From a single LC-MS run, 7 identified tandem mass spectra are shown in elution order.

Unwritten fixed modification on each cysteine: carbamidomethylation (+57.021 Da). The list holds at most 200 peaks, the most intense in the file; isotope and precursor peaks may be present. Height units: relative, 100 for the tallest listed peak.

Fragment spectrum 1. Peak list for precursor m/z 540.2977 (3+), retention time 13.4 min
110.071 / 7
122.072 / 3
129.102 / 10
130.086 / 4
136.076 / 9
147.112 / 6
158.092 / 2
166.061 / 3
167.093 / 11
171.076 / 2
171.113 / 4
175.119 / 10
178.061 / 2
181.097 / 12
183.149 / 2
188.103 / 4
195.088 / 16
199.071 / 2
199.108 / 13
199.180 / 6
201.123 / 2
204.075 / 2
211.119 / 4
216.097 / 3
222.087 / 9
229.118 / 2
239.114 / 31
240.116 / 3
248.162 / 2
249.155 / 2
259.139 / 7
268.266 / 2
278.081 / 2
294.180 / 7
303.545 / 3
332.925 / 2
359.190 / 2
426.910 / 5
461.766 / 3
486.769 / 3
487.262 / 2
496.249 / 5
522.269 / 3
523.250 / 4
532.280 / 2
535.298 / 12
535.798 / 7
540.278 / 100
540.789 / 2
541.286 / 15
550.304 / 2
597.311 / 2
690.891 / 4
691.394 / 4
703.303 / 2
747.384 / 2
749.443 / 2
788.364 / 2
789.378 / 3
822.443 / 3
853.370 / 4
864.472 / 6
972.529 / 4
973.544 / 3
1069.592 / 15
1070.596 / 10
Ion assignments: 147.112: y1 +K, 248.162: y2 +T, 747.384: y6, 972.529: y8 +PK, 486.769: y8++, 1069.592: y9 +P, 535.298: y9++, 690.891: y12++ +PTI, 239.114: b2 +TH, 550.304: b5 +PTI, 129.102: y1-H2O, 130.086: y1-NH3, 359.190: y3-NH3, 532.280: b5-H2O, 211.119: a2, 110.071: immonium H, 240.116: b2 13C, 535.798: y9++ 13C, 691.394: y12++ 13C, 1070.596: y9 13C
Likeliest peptide: THPTIPPKELEQTK - highly likely, 90%
Molecular formula: C72H119N19O23
Species: Anncaliia algerae

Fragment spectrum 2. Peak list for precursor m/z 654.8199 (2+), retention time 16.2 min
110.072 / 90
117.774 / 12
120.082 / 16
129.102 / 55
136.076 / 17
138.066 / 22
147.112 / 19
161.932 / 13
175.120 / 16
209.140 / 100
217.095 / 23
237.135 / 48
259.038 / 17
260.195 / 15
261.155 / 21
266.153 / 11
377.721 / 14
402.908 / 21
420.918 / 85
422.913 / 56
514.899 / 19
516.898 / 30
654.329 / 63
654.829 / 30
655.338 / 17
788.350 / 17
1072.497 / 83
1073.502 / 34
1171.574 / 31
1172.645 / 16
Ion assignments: 175.120: y1 +R, 788.350: y6, 1072.497: y9 +GNI, 1171.574: y10 +V, 237.135: b2 +HV, 209.140: a2, 110.072: immonium H, 136.076: immonium Y, 1073.502: y9 13C
Likeliest peptide: HVGNITEGYYR - highly likely, 85%; or something else - less likely, 15%
Molecular formula: C58H85N17O18
Species: Anncaliia algerae

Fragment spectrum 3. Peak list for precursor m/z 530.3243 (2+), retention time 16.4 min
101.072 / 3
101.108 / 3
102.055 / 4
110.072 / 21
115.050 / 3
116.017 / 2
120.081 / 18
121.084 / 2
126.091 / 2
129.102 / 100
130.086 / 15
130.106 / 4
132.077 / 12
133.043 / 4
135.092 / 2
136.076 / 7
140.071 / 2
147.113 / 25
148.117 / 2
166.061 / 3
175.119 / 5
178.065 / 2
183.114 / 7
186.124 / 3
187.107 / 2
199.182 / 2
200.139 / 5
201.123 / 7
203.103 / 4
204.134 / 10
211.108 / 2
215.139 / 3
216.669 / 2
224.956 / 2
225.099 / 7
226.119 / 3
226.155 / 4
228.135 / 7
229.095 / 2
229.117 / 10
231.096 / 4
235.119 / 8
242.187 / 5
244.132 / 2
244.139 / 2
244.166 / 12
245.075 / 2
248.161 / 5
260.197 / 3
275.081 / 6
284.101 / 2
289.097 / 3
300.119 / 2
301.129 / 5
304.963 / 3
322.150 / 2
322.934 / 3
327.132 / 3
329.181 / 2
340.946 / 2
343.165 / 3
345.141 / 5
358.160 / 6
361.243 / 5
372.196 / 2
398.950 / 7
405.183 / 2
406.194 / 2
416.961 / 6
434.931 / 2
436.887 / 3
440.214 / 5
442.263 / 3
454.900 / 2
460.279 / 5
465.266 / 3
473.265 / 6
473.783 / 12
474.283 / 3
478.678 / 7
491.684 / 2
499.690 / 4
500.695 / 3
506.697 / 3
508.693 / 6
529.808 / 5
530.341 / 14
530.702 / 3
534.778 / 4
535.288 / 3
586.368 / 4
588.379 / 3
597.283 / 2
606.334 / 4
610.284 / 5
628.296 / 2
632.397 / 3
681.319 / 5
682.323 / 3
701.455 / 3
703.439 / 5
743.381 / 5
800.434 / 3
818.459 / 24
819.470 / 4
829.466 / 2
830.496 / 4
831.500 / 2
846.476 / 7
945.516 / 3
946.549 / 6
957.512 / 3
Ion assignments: 147.113: y1 +K, 248.161: y2 +T, 361.243: y3 +L, 632.397: y6 +ASI, 703.439: y7 +A, 818.459: y8 +D, 946.549: y9 +K, 473.783: y9++, 242.187: b2 +IK, 129.102: y1-H2O, 130.086: y1-NH3, 465.266: y9-NH3++, 101.108: immonium K, 130.106: y1-H2O 13C, 148.117: y1 13C, 474.283: y9++ 13C
Likeliest peptide: IKDAASILTK - highly likely, 90%
Molecular formula: C47H86N12O15
Species: Anncaliia algerae

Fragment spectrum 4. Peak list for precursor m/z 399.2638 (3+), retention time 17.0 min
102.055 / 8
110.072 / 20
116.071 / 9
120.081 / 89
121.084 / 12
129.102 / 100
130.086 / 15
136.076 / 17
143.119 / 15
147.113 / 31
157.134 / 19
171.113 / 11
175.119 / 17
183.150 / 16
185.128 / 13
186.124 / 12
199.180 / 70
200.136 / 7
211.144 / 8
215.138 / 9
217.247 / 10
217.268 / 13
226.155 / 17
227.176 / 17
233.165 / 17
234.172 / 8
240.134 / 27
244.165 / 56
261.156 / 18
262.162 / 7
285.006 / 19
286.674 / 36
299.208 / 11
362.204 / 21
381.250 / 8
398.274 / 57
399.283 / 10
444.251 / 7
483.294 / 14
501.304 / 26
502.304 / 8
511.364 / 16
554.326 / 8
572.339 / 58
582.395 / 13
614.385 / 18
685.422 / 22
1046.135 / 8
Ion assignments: 147.113: y1 +K, 244.165: y2 +P, 501.304: y4 +EK, 614.385: y5 +I, 685.422: y6 +A, 186.124: b2 +KG, 299.208: b3 +L, 511.364: b5 +VI, 582.395: b6 +A, 129.102: y1-H2O, 130.086: y1-NH3, 226.155: y2-H2O, 483.294: y4-H2O, 381.250: b4-NH3, 102.055: immonium E, 502.304: y4 13C
Likeliest peptide: KGLVIAIEKPK - almost certain, 99%
Molecular formula: C56H102N14O14
Species: Anncaliia algerae

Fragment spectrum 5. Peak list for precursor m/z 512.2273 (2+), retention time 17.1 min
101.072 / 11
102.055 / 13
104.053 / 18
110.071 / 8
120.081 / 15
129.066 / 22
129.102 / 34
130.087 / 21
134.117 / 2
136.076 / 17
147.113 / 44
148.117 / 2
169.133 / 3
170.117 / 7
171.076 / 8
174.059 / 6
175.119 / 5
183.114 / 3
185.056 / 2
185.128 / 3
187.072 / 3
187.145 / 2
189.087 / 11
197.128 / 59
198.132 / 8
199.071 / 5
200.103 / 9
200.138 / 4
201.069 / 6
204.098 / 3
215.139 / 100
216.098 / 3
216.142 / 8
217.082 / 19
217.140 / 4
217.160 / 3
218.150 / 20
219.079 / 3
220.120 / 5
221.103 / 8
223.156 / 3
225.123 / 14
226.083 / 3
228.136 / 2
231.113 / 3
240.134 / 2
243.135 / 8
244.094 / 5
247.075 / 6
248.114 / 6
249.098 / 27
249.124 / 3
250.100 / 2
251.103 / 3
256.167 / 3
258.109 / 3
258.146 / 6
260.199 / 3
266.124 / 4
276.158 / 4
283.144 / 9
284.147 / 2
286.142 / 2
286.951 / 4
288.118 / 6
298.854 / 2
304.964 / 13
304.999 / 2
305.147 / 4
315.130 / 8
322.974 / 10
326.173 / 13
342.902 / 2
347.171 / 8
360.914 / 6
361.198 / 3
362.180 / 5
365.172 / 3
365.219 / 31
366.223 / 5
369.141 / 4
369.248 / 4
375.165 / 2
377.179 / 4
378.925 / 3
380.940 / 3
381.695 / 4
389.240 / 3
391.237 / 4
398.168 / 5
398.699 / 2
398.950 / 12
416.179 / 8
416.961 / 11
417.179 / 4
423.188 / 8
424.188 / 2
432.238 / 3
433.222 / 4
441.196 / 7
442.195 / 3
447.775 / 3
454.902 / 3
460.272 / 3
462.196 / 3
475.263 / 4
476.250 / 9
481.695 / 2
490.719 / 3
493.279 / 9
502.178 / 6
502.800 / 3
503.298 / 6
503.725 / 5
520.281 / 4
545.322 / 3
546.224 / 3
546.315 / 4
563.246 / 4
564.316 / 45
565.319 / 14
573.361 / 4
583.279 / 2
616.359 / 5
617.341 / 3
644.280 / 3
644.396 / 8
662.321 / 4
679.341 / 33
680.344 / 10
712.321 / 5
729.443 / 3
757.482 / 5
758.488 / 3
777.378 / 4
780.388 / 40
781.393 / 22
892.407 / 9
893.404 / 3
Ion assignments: 147.113: y1 +K, 260.199: y2 +L, 391.237: y3 +M, 520.281: y4 +E, 777.378: y6 +EQ, 892.407: y7 +D, 247.075: b2 +MD, 129.102: y1-H2O, 130.087: y1-NH3, 219.079: a2, 101.072: immonium Q, 102.055: immonium E, 104.053: immonium M, 148.117: y1 13C, 893.404: y7 13C
Likeliest peptide: MDEQEMLK - highly likely, 85%; or something else - less likely, 15%
Molecular formula: C41H70N10O16S2
Species: Anncaliia algerae

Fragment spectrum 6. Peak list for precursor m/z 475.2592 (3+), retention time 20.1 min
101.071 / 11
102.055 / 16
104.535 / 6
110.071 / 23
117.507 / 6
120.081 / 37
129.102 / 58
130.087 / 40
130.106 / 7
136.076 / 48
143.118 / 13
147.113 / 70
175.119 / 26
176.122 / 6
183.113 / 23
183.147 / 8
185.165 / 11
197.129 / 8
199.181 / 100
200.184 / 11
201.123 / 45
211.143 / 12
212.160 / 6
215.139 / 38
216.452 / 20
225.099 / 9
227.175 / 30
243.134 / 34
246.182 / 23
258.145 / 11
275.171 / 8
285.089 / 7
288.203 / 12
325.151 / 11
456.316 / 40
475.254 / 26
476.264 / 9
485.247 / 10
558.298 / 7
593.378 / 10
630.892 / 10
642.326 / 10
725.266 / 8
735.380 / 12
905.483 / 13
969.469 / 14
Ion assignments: 147.113: y1 +K, 246.182: y2 +V, 456.316: y4 +PL, 593.378: y5 +H, 485.247: y8++ +NM[+15.9949]D, 227.175: b2 +IL, 129.102: y1-H2O, 130.087: y1-NH3, 905.483: y8-CH4SO, 199.181: a2, 102.055: immonium E, 110.071: immonium H, 130.106: y1-H2O 13C, 200.184: a2 13C
Likeliest peptide: ILEVNM[+15.9949]DHPLVK - highly likely, 90%
Molecular formula: C63H106N16O19S
Species: Anncaliia algerae

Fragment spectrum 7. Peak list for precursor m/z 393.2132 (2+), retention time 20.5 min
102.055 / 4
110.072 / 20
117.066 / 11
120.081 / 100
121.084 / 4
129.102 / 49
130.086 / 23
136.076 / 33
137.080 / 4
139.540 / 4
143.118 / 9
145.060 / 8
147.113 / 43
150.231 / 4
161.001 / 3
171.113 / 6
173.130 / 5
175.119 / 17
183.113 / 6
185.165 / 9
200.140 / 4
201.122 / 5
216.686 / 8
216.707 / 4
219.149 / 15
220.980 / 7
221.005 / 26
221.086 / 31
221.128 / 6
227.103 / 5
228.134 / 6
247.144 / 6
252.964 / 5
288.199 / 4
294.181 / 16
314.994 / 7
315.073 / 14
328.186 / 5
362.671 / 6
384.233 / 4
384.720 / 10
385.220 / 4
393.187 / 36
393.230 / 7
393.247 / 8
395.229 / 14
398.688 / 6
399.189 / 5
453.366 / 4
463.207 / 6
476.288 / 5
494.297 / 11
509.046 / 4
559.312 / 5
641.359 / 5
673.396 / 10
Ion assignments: 147.113: y1 +K, 294.181: y2 +F, 395.229: y3 +T, 494.297: y4 +V, 641.359: y5 +F, 145.060: b2 +SG, 129.102: y1-H2O, 130.086: y1-NH3, 476.288: y4-H2O, 117.066: a2, 120.081: immonium F, 121.084: immonium F 13C
Likeliest peptide: SGFVTFK - highly likely, 85%; or something else - less likely, 15%
Molecular formula: C38H56N8O10
Species: Anncaliia algerae

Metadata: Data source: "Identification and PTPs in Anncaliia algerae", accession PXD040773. Source organism: Anncaliia algerae. Spores germinated 2 h at 20 °C; polar tubes sonicated and purified by centrifugation; proteins extracted (total SDS/DTT, SDS, or sequential SDS then DTT), trypsin digested; nano-LC C18, Q Exactive HF-X, data-dependent acquisition, Mascot search. The sample: material: purified polar tubes from germinated spores; extract: 2.5% SDS extract. Proteins were proteolysed with trypsin. Fragmentation = HCD.